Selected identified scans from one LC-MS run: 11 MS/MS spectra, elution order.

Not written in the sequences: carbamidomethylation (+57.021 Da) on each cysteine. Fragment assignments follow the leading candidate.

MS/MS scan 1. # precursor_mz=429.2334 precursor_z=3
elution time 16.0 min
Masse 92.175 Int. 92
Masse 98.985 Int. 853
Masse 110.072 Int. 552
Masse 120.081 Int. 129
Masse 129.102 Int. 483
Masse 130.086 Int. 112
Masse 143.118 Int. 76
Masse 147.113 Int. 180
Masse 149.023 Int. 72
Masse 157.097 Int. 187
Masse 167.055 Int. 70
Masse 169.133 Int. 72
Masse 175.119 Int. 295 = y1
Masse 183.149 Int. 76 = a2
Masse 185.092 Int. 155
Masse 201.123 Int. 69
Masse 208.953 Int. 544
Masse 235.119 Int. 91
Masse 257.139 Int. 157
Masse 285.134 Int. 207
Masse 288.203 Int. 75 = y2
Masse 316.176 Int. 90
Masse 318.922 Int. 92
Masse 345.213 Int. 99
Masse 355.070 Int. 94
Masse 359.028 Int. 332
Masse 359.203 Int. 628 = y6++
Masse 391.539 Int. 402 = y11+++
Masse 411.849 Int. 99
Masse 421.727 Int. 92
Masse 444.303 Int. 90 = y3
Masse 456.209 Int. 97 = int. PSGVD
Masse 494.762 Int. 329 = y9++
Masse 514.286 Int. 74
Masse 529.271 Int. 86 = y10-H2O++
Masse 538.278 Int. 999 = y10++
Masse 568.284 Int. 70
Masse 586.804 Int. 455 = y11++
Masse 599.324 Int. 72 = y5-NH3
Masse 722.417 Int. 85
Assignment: IPSGVDTGDRIR, high
Calculated monoisotopic mass: 1284.6786 Da; Intensity explained: 41%; Backbone bonds with an ion: 7 of 11; Protein: Chaperone protein DnaJ (dnaJ, B6EKA0); Precursor neutral mass: 1284.678 Da; Order taken from the database: G4-D6, T7-D9

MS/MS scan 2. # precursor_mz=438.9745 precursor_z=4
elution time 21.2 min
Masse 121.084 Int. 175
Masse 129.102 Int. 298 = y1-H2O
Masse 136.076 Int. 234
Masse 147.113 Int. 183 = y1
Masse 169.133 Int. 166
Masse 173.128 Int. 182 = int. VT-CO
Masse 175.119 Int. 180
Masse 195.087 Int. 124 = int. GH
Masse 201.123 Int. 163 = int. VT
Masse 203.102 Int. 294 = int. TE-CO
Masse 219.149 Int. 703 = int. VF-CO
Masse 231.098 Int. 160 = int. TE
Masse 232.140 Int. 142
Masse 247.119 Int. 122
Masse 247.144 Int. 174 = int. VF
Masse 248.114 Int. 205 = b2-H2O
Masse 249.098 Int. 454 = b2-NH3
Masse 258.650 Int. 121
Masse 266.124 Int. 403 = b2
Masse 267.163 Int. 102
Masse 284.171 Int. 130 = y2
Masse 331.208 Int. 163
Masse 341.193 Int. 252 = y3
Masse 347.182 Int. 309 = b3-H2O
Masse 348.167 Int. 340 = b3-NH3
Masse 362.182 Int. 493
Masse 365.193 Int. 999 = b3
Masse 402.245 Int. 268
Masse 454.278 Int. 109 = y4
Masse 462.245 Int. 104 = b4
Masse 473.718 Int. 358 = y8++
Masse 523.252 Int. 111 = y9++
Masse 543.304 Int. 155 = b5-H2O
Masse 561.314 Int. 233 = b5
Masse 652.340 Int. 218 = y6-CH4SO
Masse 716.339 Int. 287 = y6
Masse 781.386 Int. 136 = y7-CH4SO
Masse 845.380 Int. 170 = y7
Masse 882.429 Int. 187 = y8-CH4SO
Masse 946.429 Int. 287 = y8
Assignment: QHVPVFVTEDM(ox)IGHK, high
Calculated monoisotopic mass: 1751.8665 Da; Intensity explained: 78%; Backbone bonds with an ion: 12 of 14; Protein: Small ribosomal subunit protein uS19 (rpsS, B6EPS9); Precursor neutral mass: 1751.869 Da; Order taken from the database: Q1-H2, D10-M11

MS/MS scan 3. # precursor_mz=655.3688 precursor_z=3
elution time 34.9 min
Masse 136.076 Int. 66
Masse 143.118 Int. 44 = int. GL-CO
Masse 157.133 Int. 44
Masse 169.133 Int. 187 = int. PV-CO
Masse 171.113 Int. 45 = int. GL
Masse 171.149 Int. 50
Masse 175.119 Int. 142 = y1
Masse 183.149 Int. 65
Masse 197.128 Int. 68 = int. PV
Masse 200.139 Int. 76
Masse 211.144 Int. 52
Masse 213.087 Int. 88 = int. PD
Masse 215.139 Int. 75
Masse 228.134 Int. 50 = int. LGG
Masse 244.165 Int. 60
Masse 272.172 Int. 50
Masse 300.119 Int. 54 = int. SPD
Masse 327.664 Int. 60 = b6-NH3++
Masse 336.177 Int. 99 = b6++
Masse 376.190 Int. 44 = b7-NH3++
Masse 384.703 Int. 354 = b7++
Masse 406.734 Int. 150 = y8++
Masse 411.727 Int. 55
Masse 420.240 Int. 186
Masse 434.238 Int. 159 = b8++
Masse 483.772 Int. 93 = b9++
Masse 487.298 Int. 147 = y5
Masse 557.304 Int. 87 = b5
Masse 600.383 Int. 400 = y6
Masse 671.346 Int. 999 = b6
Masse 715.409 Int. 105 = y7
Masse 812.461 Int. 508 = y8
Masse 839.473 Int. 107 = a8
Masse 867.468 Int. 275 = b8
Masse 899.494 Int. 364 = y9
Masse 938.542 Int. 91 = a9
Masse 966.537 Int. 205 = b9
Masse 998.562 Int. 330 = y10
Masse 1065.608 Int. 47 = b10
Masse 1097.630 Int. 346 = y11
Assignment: TRGLENPVVVSPDLGGVVR, high
Calculated monoisotopic mass: 1963.0851 Da; Intensity explained: 88%; Backbone bonds with an ion: 11 of 18; Protein: Ribose-phosphate pyrophosphokinase (prs, B6EHH1); Precursor neutral mass: 1963.085 Da; Order taken from the database: T1-E5, G15-V18

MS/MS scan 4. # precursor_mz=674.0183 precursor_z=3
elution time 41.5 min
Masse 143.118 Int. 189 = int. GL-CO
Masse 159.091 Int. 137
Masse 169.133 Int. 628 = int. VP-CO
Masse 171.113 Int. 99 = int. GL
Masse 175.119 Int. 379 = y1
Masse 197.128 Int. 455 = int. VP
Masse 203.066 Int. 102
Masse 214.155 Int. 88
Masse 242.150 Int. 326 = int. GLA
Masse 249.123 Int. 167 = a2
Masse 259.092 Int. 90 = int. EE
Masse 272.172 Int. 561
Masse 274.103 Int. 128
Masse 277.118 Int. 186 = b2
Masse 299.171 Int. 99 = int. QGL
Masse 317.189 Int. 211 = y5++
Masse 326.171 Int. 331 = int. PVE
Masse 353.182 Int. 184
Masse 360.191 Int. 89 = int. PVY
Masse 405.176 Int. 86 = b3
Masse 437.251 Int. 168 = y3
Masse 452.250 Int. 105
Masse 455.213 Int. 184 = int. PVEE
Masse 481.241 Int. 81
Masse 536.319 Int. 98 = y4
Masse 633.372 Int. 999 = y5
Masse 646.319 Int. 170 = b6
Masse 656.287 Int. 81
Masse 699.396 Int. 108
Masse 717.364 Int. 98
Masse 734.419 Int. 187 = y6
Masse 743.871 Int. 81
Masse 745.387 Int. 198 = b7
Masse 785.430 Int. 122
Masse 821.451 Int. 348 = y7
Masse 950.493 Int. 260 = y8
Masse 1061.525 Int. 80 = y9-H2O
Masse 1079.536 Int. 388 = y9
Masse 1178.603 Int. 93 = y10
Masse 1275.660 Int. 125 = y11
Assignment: FEQGLAVPVEESTPVYVR, high
Calculated monoisotopic mass: 2019.0313 Da; Intensity explained: 78%; Backbone bonds with an ion: 13 of 17; Protein: tRNA threonylcarbamoyladenosine biosynthesis protein TsaB (VSAL_I0910, B6EI13); Precursor neutral mass: 2019.033 Da; Order taken from the database: F1-E2, G4-A6, Y16-V17

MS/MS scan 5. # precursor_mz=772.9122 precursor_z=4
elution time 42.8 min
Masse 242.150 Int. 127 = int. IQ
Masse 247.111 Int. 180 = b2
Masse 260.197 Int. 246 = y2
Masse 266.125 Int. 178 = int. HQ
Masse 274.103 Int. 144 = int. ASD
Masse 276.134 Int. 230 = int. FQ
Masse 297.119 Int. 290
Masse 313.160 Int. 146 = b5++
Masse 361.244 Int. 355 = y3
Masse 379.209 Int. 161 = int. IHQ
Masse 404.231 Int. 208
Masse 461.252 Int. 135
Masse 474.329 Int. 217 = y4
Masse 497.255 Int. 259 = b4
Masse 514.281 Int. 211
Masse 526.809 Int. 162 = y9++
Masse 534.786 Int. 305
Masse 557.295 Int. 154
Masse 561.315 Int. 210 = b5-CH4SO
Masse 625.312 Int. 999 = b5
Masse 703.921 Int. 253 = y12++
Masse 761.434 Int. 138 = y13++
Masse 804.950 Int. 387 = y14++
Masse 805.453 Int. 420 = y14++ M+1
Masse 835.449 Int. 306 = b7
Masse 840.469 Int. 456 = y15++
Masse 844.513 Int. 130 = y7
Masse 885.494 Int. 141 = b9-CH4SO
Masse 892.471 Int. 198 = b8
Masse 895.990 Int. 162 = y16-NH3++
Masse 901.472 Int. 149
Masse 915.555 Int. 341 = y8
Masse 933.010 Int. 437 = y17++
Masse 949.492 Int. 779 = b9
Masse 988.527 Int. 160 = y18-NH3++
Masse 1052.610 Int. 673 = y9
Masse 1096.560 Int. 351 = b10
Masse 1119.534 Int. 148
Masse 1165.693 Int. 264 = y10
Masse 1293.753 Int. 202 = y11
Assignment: VM(ox)IHQPLGGFQGQASDIQIHAQEILTIK, high
Calculated monoisotopic mass: 3087.6175 Da; Intensity explained: 85%; Backbone bonds with an ion: 20 of 27; Protein: ATP-dependent Clp protease proteolytic subunit (clpP, B6EHK3); Precursor neutral mass: 3087.620 Da; Order taken from the database: V1-M2, I3-H4, P6-L7, G12-Q13, Q22-I24, I27-K28

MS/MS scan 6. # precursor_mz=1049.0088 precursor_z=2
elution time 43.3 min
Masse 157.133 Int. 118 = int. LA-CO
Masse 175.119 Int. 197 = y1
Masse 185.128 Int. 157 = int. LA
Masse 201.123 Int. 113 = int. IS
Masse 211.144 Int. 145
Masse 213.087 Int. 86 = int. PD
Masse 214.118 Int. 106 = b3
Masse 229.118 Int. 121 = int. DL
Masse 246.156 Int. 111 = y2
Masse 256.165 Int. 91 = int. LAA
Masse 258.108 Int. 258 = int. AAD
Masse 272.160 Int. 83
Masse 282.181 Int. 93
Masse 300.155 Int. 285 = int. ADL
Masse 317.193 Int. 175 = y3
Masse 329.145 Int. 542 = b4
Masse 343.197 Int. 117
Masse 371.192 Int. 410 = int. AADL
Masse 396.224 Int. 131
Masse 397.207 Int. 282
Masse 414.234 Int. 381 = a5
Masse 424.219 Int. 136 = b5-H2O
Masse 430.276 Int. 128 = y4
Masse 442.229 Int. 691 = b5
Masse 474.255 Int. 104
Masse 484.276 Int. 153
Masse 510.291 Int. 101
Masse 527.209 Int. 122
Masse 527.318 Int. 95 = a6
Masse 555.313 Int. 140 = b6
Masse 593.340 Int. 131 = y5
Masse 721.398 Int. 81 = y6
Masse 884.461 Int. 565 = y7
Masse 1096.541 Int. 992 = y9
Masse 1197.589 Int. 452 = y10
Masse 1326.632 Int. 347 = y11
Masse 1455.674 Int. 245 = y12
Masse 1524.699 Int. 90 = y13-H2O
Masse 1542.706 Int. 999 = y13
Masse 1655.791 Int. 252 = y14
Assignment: AAADLISEETPDYQYLAAR, high
Calculated monoisotopic mass: 2096.0062 Da; Intensity explained: 86%; Backbone bonds with an ion: 15 of 18; Protein: Ribonucleoside-diphosphate reductase (nrdA, B6EN43); Precursor neutral mass: 2096.003 Da; Order taken from the database: P11-D12

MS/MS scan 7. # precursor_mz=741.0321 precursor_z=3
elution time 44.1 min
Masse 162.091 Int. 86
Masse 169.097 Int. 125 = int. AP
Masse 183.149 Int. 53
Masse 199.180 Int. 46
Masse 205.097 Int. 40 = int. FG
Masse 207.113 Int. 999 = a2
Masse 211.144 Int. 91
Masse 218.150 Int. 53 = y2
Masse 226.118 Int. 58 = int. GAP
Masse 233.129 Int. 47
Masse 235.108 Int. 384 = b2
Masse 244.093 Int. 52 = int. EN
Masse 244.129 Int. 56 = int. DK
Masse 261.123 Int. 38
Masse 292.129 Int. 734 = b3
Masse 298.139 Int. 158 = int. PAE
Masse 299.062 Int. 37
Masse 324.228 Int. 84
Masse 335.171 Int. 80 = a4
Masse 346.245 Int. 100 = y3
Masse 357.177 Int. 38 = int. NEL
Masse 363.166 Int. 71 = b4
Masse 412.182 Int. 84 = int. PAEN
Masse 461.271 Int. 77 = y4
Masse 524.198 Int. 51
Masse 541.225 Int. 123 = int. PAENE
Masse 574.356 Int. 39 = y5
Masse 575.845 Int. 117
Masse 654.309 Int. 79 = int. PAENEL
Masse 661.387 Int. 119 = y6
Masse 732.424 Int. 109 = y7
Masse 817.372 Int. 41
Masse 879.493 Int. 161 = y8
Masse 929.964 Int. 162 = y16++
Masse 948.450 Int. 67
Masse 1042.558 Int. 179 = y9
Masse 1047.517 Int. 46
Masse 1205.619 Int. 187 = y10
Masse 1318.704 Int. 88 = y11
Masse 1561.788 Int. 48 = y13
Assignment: SFGAPAENELYYFASIDKAK, high
Calculated monoisotopic mass: 2220.0739 Da; Intensity explained: 85%; Backbone bonds with an ion: 14 of 19; Protein: 3-hydroxyacyl-[acyl-carrier-protein] dehydratase FabZ (fabZ, B6EJW9); Precursor neutral mass: 2220.074 Da; Order taken from the database: S1-F2, P5-E7, N8-E9, A19-K20

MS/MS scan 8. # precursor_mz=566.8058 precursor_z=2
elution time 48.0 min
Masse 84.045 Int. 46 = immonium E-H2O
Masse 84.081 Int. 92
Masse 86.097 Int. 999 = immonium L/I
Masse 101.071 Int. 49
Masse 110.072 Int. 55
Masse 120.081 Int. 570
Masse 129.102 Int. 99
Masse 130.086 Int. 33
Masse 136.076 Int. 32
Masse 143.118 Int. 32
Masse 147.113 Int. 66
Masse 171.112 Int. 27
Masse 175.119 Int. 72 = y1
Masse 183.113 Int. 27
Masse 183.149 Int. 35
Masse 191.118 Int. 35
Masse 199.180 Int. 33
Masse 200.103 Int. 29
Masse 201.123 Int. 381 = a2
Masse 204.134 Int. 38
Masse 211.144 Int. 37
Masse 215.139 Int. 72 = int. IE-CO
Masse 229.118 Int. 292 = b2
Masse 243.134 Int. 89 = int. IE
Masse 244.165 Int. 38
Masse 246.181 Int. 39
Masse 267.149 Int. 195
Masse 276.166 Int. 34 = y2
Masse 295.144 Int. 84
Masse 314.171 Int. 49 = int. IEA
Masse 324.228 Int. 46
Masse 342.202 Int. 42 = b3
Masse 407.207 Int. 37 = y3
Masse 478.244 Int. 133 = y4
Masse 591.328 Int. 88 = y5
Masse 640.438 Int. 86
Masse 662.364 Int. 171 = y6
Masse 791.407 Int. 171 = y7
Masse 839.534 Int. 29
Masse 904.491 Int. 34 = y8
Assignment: DLIEAIAMTR, high
Calculated monoisotopic mass: 1131.5958 Da; Intensity explained: 60%; Backbone bonds with an ion: 8 of 9; Protein: Biotin carboxylase (accC, B6ENA2); Precursor neutral mass: 1131.597 Da; Order taken from the database: D1-L2

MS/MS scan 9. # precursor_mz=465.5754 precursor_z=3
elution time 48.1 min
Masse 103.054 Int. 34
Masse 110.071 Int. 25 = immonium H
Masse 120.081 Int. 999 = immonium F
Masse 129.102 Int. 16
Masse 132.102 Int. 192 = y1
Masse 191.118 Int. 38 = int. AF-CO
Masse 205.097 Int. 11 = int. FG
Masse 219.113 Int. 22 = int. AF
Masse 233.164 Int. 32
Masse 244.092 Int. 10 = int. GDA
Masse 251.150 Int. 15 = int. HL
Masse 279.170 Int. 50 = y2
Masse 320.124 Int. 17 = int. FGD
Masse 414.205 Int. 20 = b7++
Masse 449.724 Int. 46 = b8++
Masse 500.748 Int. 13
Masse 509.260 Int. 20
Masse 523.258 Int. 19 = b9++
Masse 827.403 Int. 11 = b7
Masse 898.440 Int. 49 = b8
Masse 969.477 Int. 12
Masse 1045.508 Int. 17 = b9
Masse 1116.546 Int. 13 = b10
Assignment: KEHLFGDAFAFI, fairly high
Calculated monoisotopic mass: 1393.7030 Da; Intensity explained: 92%; Backbone bonds with an ion: 5 of 11; Protein: NAD(P)H-flavin reductase (fre, B6EPB0); Precursor neutral mass: 1393.704 Da; Order taken from the database: K1-D7

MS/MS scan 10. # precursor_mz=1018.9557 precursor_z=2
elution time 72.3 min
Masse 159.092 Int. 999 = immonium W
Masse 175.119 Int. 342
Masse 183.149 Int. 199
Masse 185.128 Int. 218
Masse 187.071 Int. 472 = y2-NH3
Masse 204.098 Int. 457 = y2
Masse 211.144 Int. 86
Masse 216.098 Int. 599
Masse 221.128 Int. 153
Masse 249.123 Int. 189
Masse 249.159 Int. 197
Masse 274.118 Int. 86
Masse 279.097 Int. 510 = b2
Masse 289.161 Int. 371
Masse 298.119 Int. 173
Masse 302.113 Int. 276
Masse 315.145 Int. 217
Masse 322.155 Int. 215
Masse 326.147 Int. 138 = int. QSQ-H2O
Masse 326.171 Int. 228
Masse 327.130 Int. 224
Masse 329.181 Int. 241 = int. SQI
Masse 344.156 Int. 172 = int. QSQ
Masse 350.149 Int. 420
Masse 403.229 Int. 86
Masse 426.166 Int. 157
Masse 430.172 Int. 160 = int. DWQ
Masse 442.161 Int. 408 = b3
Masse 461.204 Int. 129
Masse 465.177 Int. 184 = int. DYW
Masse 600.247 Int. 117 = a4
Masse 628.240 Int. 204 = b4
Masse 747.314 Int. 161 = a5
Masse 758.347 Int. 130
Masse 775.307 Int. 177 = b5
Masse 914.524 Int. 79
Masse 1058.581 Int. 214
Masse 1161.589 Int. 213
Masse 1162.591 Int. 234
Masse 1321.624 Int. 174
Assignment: YDYWFTSLDWQSQIAN, fairly high
Calculated monoisotopic mass: 2035.8952 Da; Intensity explained: 44%; Backbone bonds with an ion: 5 of 15; Protein: Bacterial extracellular solute-binding protein (VSAL_II0445, B6ER69); Precursor neutral mass: 2035.897 Da; Order taken from the database: Y1-D2, T6-I14, A15-N16

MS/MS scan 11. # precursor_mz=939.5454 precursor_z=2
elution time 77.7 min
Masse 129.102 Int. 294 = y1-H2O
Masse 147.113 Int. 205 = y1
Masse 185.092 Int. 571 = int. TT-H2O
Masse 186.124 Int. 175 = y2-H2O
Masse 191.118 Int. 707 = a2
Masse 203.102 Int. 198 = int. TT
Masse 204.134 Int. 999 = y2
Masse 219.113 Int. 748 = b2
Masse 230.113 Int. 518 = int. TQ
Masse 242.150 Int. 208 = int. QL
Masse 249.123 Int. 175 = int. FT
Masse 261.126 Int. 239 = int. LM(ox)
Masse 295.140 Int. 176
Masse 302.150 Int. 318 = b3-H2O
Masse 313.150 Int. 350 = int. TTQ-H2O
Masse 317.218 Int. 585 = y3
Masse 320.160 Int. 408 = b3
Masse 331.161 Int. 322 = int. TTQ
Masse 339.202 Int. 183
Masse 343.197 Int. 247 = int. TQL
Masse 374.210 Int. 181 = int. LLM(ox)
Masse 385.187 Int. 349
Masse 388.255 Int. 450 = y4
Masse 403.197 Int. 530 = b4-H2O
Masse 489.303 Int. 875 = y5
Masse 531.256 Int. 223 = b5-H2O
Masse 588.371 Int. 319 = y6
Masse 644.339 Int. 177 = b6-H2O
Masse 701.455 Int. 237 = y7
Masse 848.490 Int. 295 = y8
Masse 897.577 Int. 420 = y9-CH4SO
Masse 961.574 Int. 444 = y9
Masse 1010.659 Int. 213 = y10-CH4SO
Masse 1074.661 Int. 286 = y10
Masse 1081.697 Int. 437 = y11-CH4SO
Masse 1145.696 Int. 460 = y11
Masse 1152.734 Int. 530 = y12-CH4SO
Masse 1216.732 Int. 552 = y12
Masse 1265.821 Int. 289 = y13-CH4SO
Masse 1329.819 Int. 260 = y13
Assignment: AFTTQLAALLM(ox)LVTALGK, high
Calculated monoisotopic mass: 1877.0696 Da; Intensity explained: 95%; Backbone bonds with an ion: 15 of 17; Protein: Glutamine--fructose-6-phosphate aminotransferase [isomerizing] (glmS, B6EN88); Precursor neutral mass: 1877.076 Da; Order taken from the database: A1-F2, T4-Q5

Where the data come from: The sample was taken from Aliivibrio salmonicida LFI1238. Peptides were generated by digestion with trypsin. Instrument: Q Exactive (fragmentation by HCD).